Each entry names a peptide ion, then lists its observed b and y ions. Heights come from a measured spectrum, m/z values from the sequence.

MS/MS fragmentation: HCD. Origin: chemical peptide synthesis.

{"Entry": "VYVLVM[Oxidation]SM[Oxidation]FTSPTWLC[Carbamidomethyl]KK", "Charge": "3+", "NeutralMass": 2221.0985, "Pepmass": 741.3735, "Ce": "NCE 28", "peak_list": {"147.113": [7, "y1"], "263.139": [100, "b2"], "275.208": [5, "y2"], "362.207": [36, "b3"], "435.238": [14, "y3"], "466.755": [9, "y7²⁺"], "475.292": [11, "b4"], "510.271": [3, "y8²⁺"], "548.323": [11, "y4"], "574.360": [2, "b5"], "634.329": [3, "y10²⁺"], "707.846": [5, "y11²⁺"], "734.402": [7, "y5"], "751.363": [19, "y12²⁺"], "824.880": [43, "y13²⁺"], "835.449": [3, "y6"], "874.414": [54, "y14²⁺"], "930.956": [62, "y15²⁺"], "932.502": [28, "y7"], "980.491": [78, "y16²⁺"], "1019.534": [23, "y8"], "1062.022": [16, "y17²⁺"], "1120.582": [16, "y9"], "1267.650": [13, "y10"], "1414.686": [2, "y11"], "1501.718": [9, "y12"]}}

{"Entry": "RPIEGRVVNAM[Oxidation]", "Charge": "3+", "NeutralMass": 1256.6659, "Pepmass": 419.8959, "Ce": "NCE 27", "peak_list": {"166.053": [47, "y1"], "237.090": [13, "y2"], "248.648": [1, "b4²⁺"], "254.161": [5, "b2"], "351.133": [1, "y3"], "355.209": [7, "b6²⁺"], "367.245": [4, "b3"], "404.743": [8, "b7²⁺"], "454.277": [22, "b8²⁺"], "496.288": [13, "b4"], "511.299": [100, "b9²⁺"], "546.817": [97, "b10²⁺"], "553.309": [1, "b5"]}}

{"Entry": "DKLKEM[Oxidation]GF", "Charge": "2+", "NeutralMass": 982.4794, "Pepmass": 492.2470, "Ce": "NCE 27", "peak_list": {"166.086": [24, "y1"], "223.108": [24, "y2"], "244.129": [39, "b2"], "357.213": [23, "b3"], "370.143": [9, "y3"], "381.197": [9, "b6²⁺"], "409.707": [17, "b7²⁺"], "434.733": [67, "y7²⁺"], "485.308": [8, "b4"], "499.186": [9, "y4"], "614.351": [6, "b5"], "627.281": [41, "y5"], "740.365": [100, "y6"], "761.386": [10, "b6"], "818.408": [7, "b7"]}}

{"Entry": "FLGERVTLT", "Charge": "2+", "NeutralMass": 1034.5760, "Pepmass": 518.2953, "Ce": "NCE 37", "peak_list": {"120.066": [10, "y1"], "261.160": [7, "b2"], "589.367": [4, "y5"], "603.325": [4, "b5"], "702.393": [2, "b6"], "718.409": [3, "y6"], "775.431": [100, "y7"], "803.441": [12, "b7"], "888.515": [27, "y8"], "916.525": [4, "b8"]}}

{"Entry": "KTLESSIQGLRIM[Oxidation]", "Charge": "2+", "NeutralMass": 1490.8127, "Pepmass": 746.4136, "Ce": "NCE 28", "peak_list": {"166.053": [32, "y1"], "230.150": [34, "b2"], "279.137": [23, "y2"], "343.234": [16, "b3"], "435.238": [41, "y3"], "472.277": [27, "b4"], "548.323": [9, "y4"], "559.309": [14, "b5"], "605.344": [75, "y5"], "607.349": [39, "b11²⁺"], "631.842": [5, "y11²⁺"], "646.341": [14, "b6"], "663.891": [34, "b12²⁺"], "682.366": [9, "y12²⁺"], "733.403": [86, "y6"], "759.425": [27, "b7"], "846.487": [34, "y7"], "887.483": [23, "b8"], "933.519": [55, "y8"], "944.505": [7, "b9"], "1020.551": [100, "y9"], "1057.589": [14, "b10"], "1149.593": [45, "y10"], "1213.690": [7, "b11"], "1262.677": [45, "y11"], "1363.725": [32, "y12"]}}

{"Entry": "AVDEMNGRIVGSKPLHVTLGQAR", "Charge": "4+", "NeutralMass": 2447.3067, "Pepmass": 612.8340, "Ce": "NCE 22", "peak_list": {"171.113": [12, "b2"], "635.038": [4, "y18³⁺"], "645.368": [4, "y6"], "678.718": [8, "y19³⁺"], "682.394": [8, "y13²⁺"], "721.732": [8, "y20³⁺"], "760.074": [100, "y21³⁺"]}}

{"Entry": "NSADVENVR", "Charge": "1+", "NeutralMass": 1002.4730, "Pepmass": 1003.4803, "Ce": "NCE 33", "peak_list": {"175.119": [31, "y1"], "202.082": [5, "b2"], "273.119": [4, "b3"], "274.187": [7, "y2"], "388.146": [19, "b4"], "388.230": [26, "y3"], "487.215": [7, "b5"], "517.273": [6, "y4"], "616.341": [100, "y5"], "730.300": [4, "b7"], "731.368": [5, "y6"], "802.405": [3, "y7"], "829.369": [4, "b8"]}}

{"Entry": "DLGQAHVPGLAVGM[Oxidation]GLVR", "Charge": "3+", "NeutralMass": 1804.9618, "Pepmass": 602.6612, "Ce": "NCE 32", "peak_list": {"175.119": [9, "y1"], "229.118": [10, "b2"], "274.187": [6, "y2"], "286.140": [1, "b3"], "296.168": [5, "y5²⁺"], "324.679": [3, "y6²⁺"], "374.213": [9, "y7²⁺"], "409.731": [2, "y8²⁺"], "438.222": [2, "b9²⁺"], "444.293": [26, "y4"], "485.235": [2, "b5"], "494.764": [9, "b10²⁺"], "530.283": [11, "b11²⁺"], "543.310": [5, "y11²⁺"], "591.328": [16, "y5"], "608.328": [1, "b13²⁺"], "622.294": [17, "b6"], "648.350": [100, "y6"], "721.363": [63, "b7"], "747.418": [32, "y7"], "789.433": [13, "y16²⁺"], "818.455": [20, "y8"], "875.437": [25, "b9"], "931.539": [1, "y9"], "988.521": [29, "b10"], "1059.558": [40, "b11"], "1085.614": [21, "y11"], "1158.627": [2, "b12"], "1184.682": [1, "y12"]}}

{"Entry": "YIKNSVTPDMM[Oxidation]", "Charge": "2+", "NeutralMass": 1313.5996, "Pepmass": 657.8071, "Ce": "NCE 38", "peak_list": {"166.053": [100, "y1"], "277.155": [5, "b2"], "297.094": [47, "y2"], "405.250": [1, "b3"], "412.121": [6, "y3"], "509.173": [43, "y4"], "519.293": [6, "b4"], "606.325": [3, "b5"], "610.221": [8, "y5"], "705.393": [3, "b6"], "806.441": [3, "b7"], "1018.520": [2, "b9"], "1038.459": [2, "y9"]}}

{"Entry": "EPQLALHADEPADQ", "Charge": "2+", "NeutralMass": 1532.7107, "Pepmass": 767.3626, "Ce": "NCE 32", "peak_list": {"147.076": [65, "y1"], "227.103": [6, "b2"], "262.103": [95, "y2"], "333.140": [10, "y3"], "355.161": [5, "b3"], "430.193": [100, "y4"], "468.245": [5, "b4"], "488.248": [3, "b9²⁺"], "539.282": [8, "b5"], "559.236": [2, "y5"], "652.366": [10, "b6"], "702.841": [3, "y13²⁺"], "789.425": [11, "b7"], "860.462": [11, "b8"], "882.359": [10, "y8"], "975.489": [18, "b9"], "995.443": [6, "y9"], "1066.480": [15, "y10"], "1104.532": [37, "b10"], "1179.564": [8, "y11"], "1272.622": [11, "b12"], "1307.623": [2, "y12"], "1387.649": [10, "b13"]}}